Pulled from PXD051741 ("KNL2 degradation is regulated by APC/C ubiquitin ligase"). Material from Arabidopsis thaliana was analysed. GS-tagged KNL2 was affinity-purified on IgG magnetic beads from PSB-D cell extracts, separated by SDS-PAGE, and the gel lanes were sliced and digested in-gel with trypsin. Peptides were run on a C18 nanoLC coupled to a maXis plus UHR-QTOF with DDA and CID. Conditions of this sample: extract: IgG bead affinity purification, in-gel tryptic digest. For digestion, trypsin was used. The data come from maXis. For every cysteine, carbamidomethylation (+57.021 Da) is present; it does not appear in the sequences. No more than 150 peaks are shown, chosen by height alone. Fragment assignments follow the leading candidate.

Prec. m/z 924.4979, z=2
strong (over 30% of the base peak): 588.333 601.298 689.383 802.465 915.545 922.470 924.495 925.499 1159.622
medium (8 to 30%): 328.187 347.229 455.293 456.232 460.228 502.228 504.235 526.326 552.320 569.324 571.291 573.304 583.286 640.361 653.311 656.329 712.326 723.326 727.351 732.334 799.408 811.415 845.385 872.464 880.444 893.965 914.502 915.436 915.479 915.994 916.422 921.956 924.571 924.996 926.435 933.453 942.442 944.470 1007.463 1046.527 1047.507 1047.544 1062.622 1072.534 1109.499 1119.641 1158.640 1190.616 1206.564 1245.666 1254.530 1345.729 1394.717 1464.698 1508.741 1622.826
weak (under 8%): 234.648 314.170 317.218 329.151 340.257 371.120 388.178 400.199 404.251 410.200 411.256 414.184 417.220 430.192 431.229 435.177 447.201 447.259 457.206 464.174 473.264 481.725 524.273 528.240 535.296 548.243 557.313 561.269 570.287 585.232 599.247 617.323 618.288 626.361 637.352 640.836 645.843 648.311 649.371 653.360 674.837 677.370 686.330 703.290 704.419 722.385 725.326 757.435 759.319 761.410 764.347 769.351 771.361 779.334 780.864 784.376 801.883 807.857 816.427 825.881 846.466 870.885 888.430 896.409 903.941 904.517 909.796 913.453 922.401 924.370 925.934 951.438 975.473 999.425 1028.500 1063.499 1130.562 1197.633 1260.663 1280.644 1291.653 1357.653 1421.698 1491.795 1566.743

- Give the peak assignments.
  y3 317.218
b3 340.257
y4 404.251
b4 455.293
y5-H2O 473.264
y6 588.333
y7 689.383
b6-NH3 712.326
b7-NH3 769.351
y8 802.465
y15^2 811.415
b8-H2O 915.436
y9 915.545
precursor-NH3^2 915.994
b8-NH3 916.422
precursor^2 924.495
precursor^2 isotope 924.996
precursor^2 2nd isotope 925.499
b8 933.453
b9 1046.527
y10 1062.622
y11 1119.641
b10 1159.622
b11 1260.663
y14 1508.741

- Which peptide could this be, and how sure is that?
  #1 LLLDCNGFIITPSSGLK | 99%